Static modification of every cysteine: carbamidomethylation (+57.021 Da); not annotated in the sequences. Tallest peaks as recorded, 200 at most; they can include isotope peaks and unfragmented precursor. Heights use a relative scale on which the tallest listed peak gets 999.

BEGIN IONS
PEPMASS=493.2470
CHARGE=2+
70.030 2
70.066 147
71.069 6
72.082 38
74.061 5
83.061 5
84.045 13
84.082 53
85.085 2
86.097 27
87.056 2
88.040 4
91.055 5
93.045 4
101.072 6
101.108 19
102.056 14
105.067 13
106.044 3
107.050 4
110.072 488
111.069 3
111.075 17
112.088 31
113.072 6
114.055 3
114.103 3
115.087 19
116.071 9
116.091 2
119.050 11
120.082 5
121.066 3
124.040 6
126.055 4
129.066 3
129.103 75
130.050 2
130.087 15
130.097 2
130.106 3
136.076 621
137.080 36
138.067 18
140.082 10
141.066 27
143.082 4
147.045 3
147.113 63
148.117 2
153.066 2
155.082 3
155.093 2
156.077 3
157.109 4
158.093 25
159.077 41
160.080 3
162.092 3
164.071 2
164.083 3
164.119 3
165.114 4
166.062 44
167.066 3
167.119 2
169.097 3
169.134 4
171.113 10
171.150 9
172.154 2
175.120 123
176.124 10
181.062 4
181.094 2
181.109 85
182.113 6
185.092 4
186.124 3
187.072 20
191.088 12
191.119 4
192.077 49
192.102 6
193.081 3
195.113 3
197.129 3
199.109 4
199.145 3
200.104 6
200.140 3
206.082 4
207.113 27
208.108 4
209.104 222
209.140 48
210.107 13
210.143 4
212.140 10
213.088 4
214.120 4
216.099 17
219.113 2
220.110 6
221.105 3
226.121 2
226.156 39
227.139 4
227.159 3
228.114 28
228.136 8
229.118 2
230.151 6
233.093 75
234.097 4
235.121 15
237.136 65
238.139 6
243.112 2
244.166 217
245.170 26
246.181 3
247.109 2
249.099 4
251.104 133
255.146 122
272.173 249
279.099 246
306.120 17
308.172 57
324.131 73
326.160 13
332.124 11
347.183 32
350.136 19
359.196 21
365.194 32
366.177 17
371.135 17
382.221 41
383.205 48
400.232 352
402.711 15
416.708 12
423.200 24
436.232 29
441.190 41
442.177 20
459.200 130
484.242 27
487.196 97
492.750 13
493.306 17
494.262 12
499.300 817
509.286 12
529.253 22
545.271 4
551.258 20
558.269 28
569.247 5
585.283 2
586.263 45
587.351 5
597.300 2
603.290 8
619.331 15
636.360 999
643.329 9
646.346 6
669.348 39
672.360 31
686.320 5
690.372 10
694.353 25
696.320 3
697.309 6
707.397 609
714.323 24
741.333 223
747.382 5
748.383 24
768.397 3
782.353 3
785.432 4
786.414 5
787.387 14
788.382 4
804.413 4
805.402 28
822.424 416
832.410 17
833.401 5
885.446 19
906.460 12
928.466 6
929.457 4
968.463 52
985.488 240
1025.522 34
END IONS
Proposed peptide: YDAHVQPR (confidence 99%)
PTMs: none | Molecular formula: C43H64N14O13 | Theoretical neutral mass: 984.4777 Da | Intensity explained: 77% | Cleavages seen: 7 of 7 | Source protein: Transcriptional regulator (SRIMR7_19790, A0ABY3Z3Q5) | Protein's organism: Streptomyces rimosus | Precursor neutral mass: 984.479 Da | Specificity: one end was not made by the enzyme
Annotated peaks: 175.120 = y1, 272.173 = y2, 400.232 = y3, 499.300 = y4, 636.360 = y5, 707.397 = y6, 822.424 = y7, 279.099 = b2, 350.136 = b3, 487.196 = b4, 586.263 = b5, 714.323 = b6, 157.109 = y1-H2O, 158.093 = y1-NH3, 255.146 = y2-NH3, 382.221 = y3-H2O, 383.205 = y3-NH3, 619.331 = y5-NH3, 690.372 = y6-NH3, 804.413 = y7-H2O, 805.402 = y7-NH3, 402.711 = y7-H2O++, 332.124 = b3-H2O, 251.104 = a2, 459.200 = a4, 558.269 = a5, 484.242 = precursor-H2O++, 985.488 = precursor, 159.077 = internal DA-CO, 181.109 = internal AH-CO, 187.072 = internal DA, 200.140 = internal VQ-CO, 209.104 = internal AH, 209.140 = internal HV-CO, 226.121 = internal QP, 228.136 = internal VQ, 237.136 = internal HV, 308.172 = internal AHV, 324.131 = internal DAH, 365.194 = internal HVQ, 423.200 = internal DAHV, 436.232 = internal AHVQ, 70.066 = imm(P), 72.082 = imm(V), 84.045 = imm(Q-NH3), 88.040 = imm(D), 101.072 = imm(Q), 110.072 = imm(H), 112.088 = imm(R-NH3), 136.076 = imm(Y), 71.069 = imm(P) M+1, 111.075 = imm(H) M+1, 137.080 = imm(Y) M+1, 160.080 = internal DA-CO M+1, 176.124 = y1 M+1, 182.113 = internal AH-CO M+1, 210.107 = internal AH M+1, 210.143 = internal HV-CO M+1, 238.139 = internal HV M+1

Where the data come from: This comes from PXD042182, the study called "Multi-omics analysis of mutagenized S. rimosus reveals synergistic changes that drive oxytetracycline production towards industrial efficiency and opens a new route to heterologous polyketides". Species: Streptomyces rimosus subsp. rimosus. Recorded for this sample: material: cells. Digestion of the proteins employed trypsin. Instrument for these spectra: Q Exactive HF. Processing: isotope clusters collapsed and converted to charge 1; other peaks left as measured.